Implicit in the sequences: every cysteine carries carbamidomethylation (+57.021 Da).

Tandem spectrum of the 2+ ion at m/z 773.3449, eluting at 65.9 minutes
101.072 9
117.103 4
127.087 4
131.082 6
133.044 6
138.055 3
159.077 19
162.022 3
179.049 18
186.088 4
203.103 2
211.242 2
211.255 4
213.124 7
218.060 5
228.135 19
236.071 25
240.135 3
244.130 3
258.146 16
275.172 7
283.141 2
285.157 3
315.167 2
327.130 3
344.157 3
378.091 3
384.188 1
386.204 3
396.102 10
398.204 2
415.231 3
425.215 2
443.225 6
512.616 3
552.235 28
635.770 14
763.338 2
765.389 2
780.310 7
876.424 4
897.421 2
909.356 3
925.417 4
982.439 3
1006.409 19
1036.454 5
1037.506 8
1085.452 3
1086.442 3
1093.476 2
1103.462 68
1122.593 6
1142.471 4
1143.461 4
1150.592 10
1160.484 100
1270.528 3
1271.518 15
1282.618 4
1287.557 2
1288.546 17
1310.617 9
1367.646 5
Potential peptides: {"SAVQGPPERDLCGC": "very strong"}
Calculated mass: 1544.6712 Da | Mass error: +2.6 ppm | Matched intensity: 86% | Backbone bonds with an ion: 11 of 13 | Precursor neutral mass: 1544.675 Da | Order not fixed by the main ion series: S1-A2, R9-D10
Fragment matches: 1160.48 [y10], 1103.46 [y9], 552.24 [y9^2+], 236.07 [y2], 228.14 [internal VQ], 1006.41 [y8], 159.08 [b2], 179.05 [y1], 1288.55 [y11], 258.15 [b3], 1271.52 [y11-NH3], 635.77 [y11-H2O^2+], 396.10 [y3], 1150.59 [b11], 1310.62 [b12], 101.07 [immonium Q], 1037.51 [b10], 780.31 [y6], 131.08 [a2], 443.23 [b5], 133.04 [immonium C(cam)], 1122.59 [a11], 218.06 [y2-H2O], 1367.65 [b13], 1282.62 [a12], 186.09 [internal QG], 1143.46 [y10-NH3], 1142.47 [y10-H2O], 1270.53 [y11-H2O], 386.20 [b4], 240.14 [b3-H2O], 378.09 [y3-H2O], 285.16 [internal VQG], 1085.45 [y9-H2O], 1086.44 [y9-NH3], 415.23 [a5], 909.36 [y7], 283.14 [internal QGP], 425.22 [b5-H2O]

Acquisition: The sample is from Homo sapiens. Recorded for this sample: material: stimulated saliva; extract: LysC and trypsin digest; method: nano-LC C18 reversed phase, Q Exactive HF, top12 DDA HCD. Tandem mass spectra were obtained by HCD.